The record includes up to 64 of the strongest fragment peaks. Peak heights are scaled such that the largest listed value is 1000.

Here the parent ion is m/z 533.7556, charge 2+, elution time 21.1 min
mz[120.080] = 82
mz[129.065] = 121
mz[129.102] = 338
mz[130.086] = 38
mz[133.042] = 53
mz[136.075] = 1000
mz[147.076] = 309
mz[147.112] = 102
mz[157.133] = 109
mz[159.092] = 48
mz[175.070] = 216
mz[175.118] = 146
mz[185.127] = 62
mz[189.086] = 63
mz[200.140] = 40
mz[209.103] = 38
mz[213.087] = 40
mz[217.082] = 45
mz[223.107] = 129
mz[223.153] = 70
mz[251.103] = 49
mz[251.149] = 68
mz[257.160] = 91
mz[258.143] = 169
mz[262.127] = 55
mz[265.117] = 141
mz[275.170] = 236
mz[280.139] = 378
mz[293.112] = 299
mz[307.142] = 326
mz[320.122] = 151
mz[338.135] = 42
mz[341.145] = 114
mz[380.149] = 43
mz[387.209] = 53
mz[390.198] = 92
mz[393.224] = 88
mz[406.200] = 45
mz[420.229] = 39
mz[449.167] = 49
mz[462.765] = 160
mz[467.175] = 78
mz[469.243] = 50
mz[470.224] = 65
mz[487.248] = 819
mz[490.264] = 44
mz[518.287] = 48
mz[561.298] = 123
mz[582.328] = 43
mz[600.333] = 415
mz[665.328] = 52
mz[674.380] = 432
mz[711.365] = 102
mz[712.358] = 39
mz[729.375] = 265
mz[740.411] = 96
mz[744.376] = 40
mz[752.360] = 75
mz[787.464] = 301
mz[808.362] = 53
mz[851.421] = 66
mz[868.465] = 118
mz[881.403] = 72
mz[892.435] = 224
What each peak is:
y1: 147.112
y2: 275.170
y3: 390.198
y4: 487.248
y5: 600.333
y6: 729.375
y7: 892.435
b2: 175.070
b3: 338.135
b4: 467.175
y1-H2O: 129.102
y1-NH3: 130.086
y2-H2O: 257.160
y2-NH3: 258.143
y4-H2O: 469.243
y4-NH3: 470.224
y5-H2O: 582.328
y6-H2O: 711.365
b3-H2O: 320.122
b4-H2O: 449.167
a2: 147.076
internal-PD: 213.087
internal-SY-CO: 223.107
internal-SY: 251.103
internal-YE-CO: 265.117
internal-YE: 293.112
internal-PDQ: 341.145
Imm-Y: 136.075
Match: SSYELPDQK (99%)
Calculated monoisotopic mass: 1065.4979 Da
Mass error: -1.1 ppm
Matched intensity: 61%
Bonds covered: 7 of 8
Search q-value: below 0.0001
Protein's organism: Caenorhabditis elegans
Neutral mass: 1065.497 Da
Order taken from the database: none

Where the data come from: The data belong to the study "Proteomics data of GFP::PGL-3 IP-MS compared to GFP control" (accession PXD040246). Material from Caenorhabditis elegans was analysed. Protease: trypsin. Instrument: Orbitrap Exploris 480; fragmentation: HCD.